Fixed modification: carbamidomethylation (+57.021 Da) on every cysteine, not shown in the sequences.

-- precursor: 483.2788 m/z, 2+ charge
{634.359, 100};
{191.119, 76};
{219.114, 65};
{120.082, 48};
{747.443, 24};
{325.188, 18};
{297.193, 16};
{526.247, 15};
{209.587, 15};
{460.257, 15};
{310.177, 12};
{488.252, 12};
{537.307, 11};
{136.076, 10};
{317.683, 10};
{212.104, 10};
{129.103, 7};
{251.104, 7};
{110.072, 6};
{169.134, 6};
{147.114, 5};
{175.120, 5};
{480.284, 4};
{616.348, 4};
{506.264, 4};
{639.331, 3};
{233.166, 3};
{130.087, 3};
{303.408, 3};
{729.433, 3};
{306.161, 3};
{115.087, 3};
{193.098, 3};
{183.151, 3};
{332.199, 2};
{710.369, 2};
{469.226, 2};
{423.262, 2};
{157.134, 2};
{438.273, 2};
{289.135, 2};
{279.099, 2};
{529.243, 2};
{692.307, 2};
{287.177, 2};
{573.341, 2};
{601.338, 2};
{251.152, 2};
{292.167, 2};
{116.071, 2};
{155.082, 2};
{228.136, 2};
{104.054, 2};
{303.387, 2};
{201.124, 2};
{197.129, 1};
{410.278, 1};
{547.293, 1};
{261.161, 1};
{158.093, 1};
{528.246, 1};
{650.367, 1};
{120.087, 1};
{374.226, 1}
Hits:
* AFLPGGLYK: secure, 99%
Calculated monoisotopic mass: 964.5382 Da
Explained intensity: 74%
Protein's organism: Drosophila melanogaster
Peak assignments: 147.114 = y1; 310.177 = y2; 423.262 = y3; 480.284 = y4; 537.307 = y5; 634.359 = y6; 317.683 = y6^2; 747.443 = y7; 374.226 = y7^2; 219.114 = b2; 332.199 = b3; 129.103 = y1-H2O; 130.087 = y1-NH3; 292.167 = y2-H2O; 191.119 = a2; 155.082 = internal PG; 212.104 = internal PGG; 228.136 = internal GGL; 233.166 = internal FL-CO; 261.161 = internal FL; 325.188 = internal LPGG; 488.252 = internal PGGLY; 120.082 = Imm-F; 136.076 = Imm-Y
Probable co-eluting peptide: DYLHYSKDPVAIGYMR/4 at m/z 482.74, with 175.120 = y1; 279.099 = b2; 306.161 = y2; 469.226 = y3; 526.247 = y4; 529.243 = b4; 639.331 = y5; 692.307 = b5; 710.369 = y6

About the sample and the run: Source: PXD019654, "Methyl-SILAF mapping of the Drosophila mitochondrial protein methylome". Derived from Drosophila melanogaster. The proteins underwent trypsin digestion. The peptide ions were fragmented by HCD.